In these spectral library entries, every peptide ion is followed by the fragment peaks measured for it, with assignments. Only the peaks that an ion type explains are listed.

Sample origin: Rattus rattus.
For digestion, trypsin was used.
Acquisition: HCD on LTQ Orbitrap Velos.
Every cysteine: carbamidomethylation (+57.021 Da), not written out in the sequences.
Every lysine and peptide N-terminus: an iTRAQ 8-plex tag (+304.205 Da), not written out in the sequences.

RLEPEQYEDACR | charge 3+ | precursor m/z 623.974
(101.0710,23) [immonium Q]
(102.0550,33) [immonium E]
(112.0868,14) [immonium R-NH3]
(133.0432,24) [immonium C(cam)]
(136.0757,75) [immonium Y]
(158.0925,26) [y1-NH3]
(175.1191,75) [y1]
(199.1079,20) [int. EP-CO]
(227.1020,24) [int. EP]
(231.1588,46) [b1^2]
(232.0752,11) [int. AC]
(305.2081,9) [intact tag]
(318.1230,32) [y2-NH3]
(335.1503,12) [y2]
(352.2220,55) [b3^2]
(355.1619,19) [int. PEQ]
(400.7489,27) [b4^2]
(406.1866,100) [y3]
(408.1419,11) [int. YED]
(461.3111,15) [b1]
(465.2702,39) [b5^2]
(521.2143,33) [y4]
(529.2994,52) [b6^2]
(557.3698,29) [b2-NH3]
(632.2467,9) [y5-H2O]
(650.2571,28) [y5]
(675.4420,18) [a3]
(686.4111,39) [b3-NH3]
(703.4376,28) [b3]
(813.3184,28) [y6]
(901.5372,24) [a5]
(924.3553,21) [y7-NH3]
(929.5327,29) [b5]
(941.3830,11) [y7]
(1057.5916,13) [b6]
(1167.4762,13) [y9]
Conf.: 99%

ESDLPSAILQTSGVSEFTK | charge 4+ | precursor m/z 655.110
(101.0709,7) [immonium Q]
(102.0552,9) [immonium E]
(189.0879,9) [int. TS]
(217.0816,15) [int. SE]
(230.1128,8) [int. QT]
(238.1191,9) [int. PSA-H2O]
(242.1498,16) [int. LQ]
(256.1302,8) [int. PSA]
(276.6851,22) [y2^2]
(305.2097,15) [intact tag]
(341.2165,9) [y3-H2O^2]
(434.2495,14) [b1]
(451.3146,100) [y1]
(552.3624,82) [y2]
(610.3588,7) [int. PSAILQ]
(636.3112,84) [b3]
(681.4172,9) [y3-H2O]
(685.3679,8) [y10-H2O^2]
(699.4321,42) [y3]
(721.3985,11) [a4]
(749.3941,100) [b4]
(828.4746,14) [y4]
(897.5017,9) [y5-H2O]
(915.4980,38) [y5]
(933.4734,7) [b6]
(935.0139,11) [y15^2]
(986.5048,7) [b7-H2O]
(1004.5149,42) [b7]
(1071.6016,7) [y7]
(1099.5875,7) [b8-H2O]
(1117.6022,31) [b8]
(1230.6709,9) [b9]
Conf.: 99%

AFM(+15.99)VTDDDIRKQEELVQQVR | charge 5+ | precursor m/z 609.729
(175.1188,19) [y1]
(295.1115,5) [int. FM(+15.99)]
(305.2097,11) [intact tag]
(376.2466,100) [b1]
(495.3200,16) [a2]
(523.3141,91) [b2]
(530.3041,12) [y4]
(606.3518,8) [b3-CH4SO]
(629.3709,8) [y5]
(649.0411,13) [y13^3]
(670.3503,26) [b3]
(687.3839,19) [y14^3]
(725.7256,20) [y15^3]
(742.4589,10) [y6]
(759.4085,52) [y16^3]
(792.4313,34) [y17^3]
(871.5008,9) [y7]
Conf.: 99%

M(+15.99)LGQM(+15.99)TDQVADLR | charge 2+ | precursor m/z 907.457
(101.0709,1) [immonium Q]
(112.0870,1) [immonium R-NH3]
(158.0924,7) [y1-NH3]
(175.1190,28) [y1]
(244.0925,3) [int. DQ]
(270.1923,2) [y2-H2O]
(271.1766,10) [y2-NH3]
(288.2031,100) [y2]
(299.1704,2) [int. LGQ]
(305.2092,3) [intact tag]
(345.1404,2) [int. TDQ]
(386.2024,2) [y3-NH3]
(403.2298,3) [y3]
(452.2447,12) [b1]
(474.2672,2) [y4]
(501.3307,4) [b2-CH4SO]
(537.3340,2) [a2]
(558.3523,4) [b3-CH4SO]
(573.3341,2) [y5]
(622.3490,2) [b3]
(683.3835,3) [y6-H2O]
(684.3691,4) [y6-NH3]
(686.4122,4) [b4-CH4SO]
(701.3943,16) [y6]
(750.4091,2) [b4]
(816.4199,9) [y7]
(917.4658,3) [y8]
(1000.5060,2) [y9-CH4SO]
(1185.5846,2) [y11-CH4SO]
Conf.: 99%